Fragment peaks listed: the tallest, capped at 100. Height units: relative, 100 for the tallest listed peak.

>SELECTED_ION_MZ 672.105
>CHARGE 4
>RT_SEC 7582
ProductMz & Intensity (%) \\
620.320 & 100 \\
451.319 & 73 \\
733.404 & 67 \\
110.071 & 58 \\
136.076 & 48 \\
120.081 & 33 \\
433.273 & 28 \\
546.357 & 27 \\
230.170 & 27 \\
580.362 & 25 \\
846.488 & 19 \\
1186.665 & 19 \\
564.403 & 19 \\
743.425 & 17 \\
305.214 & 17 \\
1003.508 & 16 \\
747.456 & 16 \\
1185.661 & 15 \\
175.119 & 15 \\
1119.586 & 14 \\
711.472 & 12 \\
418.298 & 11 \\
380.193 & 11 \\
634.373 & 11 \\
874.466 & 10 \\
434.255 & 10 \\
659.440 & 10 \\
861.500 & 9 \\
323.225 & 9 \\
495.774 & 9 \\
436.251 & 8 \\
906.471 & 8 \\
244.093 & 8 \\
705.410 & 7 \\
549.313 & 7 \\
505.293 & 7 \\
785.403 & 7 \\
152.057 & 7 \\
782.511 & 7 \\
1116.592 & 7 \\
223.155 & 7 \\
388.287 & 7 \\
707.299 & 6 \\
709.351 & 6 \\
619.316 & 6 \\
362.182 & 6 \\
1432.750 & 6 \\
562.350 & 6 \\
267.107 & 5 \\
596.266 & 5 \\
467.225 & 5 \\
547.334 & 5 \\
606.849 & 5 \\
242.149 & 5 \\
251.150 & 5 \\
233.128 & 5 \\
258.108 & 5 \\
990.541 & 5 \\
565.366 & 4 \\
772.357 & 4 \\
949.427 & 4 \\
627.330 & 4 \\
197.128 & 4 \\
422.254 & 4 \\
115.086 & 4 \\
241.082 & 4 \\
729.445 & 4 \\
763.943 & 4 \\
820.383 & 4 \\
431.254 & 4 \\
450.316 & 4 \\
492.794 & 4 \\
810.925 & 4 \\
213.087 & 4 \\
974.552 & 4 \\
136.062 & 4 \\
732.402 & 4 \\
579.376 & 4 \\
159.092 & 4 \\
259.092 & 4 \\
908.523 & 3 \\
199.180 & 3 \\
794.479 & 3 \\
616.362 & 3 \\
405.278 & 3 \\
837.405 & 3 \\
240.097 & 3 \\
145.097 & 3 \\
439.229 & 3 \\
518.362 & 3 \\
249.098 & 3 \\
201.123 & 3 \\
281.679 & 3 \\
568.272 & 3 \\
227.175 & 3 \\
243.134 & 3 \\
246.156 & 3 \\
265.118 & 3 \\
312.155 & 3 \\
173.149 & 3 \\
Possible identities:
#1 (tmtpro)-EADLLQESLEHIEMYEK(tmtpro) (confidence 99%)
Modifications: a TMTpro tag on the N-terminus and a TMTpro tag on K17 | Molecular formula: C106[13C]14H191N23[15N]4O39S | Calculated mass: 2684.3864 Da | Matched intensity: 55% | Cleavages seen: 13 of 16 | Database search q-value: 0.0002 | Protein match: N-alpha-acetyltransferase 16, NatA auxiliary subunit (NAA16, Q6N069) | Residues: 202-218 | Organism: Homo sapiens | Neutral mass: 2684.391 Da
Assigned peaks:
ion	m/z
imm. H	110.071
imm. Y	136.076
int. LL-CO	199.180
int. SL	201.123
int. HI-CO	223.155
int. LL	227.175
int. QE-H2O	240.097
int. LQ	242.149
int. LE	243.134
int. EH-H2O	249.098
int. HI	251.150
int. QE	258.108
int. EH	267.107
y2-H2O^2	281.679
cleaved tag	305.214
int. LEH-H2O	362.182
int. LEH	380.193
b1	434.255
y1	451.319
int. SLEH	467.225
b2	505.293
y2-H2O	562.350
y2	580.362
b3	620.320
y7^2	627.330
a4	705.410
b4	733.404
y3	743.425
b11^2	785.403
b5	846.488
y4	874.466
b13^2	906.471
b6	974.552
y5	1003.508
y6	1116.592
b10	1432.750

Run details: This one is from Homo sapiens. Digestion enzyme: trypsin. Fragmentation by HCD; spectra measured on Orbitrap Exploris 480.